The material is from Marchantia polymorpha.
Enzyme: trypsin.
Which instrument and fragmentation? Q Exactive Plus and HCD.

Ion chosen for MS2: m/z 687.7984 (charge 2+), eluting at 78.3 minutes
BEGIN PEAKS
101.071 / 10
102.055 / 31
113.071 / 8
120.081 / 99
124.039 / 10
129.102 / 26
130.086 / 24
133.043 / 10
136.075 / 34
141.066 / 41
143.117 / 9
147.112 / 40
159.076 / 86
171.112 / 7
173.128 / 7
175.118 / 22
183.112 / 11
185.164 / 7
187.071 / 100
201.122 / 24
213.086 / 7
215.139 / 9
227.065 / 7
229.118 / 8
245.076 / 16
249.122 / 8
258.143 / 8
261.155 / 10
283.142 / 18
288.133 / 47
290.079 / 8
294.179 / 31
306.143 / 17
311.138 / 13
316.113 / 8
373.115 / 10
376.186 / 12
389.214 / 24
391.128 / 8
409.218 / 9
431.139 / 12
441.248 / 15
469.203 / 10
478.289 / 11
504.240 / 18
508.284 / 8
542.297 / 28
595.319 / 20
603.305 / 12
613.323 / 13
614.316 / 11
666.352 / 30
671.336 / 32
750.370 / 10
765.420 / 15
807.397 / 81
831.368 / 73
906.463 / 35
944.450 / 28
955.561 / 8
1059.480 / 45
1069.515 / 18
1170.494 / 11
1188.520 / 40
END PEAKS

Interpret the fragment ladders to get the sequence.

The uncharged mass of the precursor at m/z 687.7984 (2+) is 1373.582 Da.

For the y series, read from the C-terminus and start from water plus a proton (19.018):
y1 147.112: +128.094 = K
y2 294.179: +147.067 = F
y3 441.248: +147.069 = F
y4 542.297: +101.049 = T
y5 671.336: +129.039 = E
y6 831.368: +160.032 = C(+57.02)
y7 944.450: +113.082 = L/I
y8 1059.480: +115.030 = D
y9 1188.520: +129.040 = E
From: last y ion; to: whole peptide (MH+); difference: 186.07 = perhaps W, or A + D, or E + G (order unknown)

b ladder (N-terminus first), start = proton (1.007):
b? 187.071: +186.064 = perhaps W, or A + D, or E + G (order unknown)
b? 316.113: +129.042 = E
b? 431.139: +115.026 = D

Reading, N- to C-terminus: [186.064 Da]EDLC[Carbamidomethyl]ETFFK (unresolved stretches are given as masses). Mass does not tell L from I, so L stands for either.

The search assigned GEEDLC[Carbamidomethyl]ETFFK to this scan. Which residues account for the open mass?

186.064: GE, 186.064 by calculation
Total: 1373.581 Da calculated, 1373.582 Da from the precursor.

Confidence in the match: confident
Matched peaks: 102.055 imm(E); 120.081 imm(F); 129.102 y1-H2O; 130.086 y1-NH3; 133.043 imm(C(cam)); 147.112 y1; 159.076 a2; 187.071 b2; 201.122 int DL-CO; 227.065 int ED-H2O; 229.118 int DL; 245.076 int ED; 249.122 int TF; 290.079 int C[Carbamidomethyl]E; 294.179 y2; 316.113 b3; 373.115 int C[Carbamidomethyl]ET-H2O; 391.128 int C[Carbamidomethyl]ET; 431.139 b4; 441.248 y3; 542.297 y4; 671.336 y5; 831.368 y6; 944.450 y7; 1059.480 y8; 1188.520 y9
Probable co-eluting peptide: GTFYVGFVDGANK, charge 2, m/z 687.84; its peaks: 261.155 y2; 306.143 b3; 389.214 y4; 469.203 b4; 504.240 y5; 603.305 y6; 750.370 y7; 807.397 y8; 906.463 y9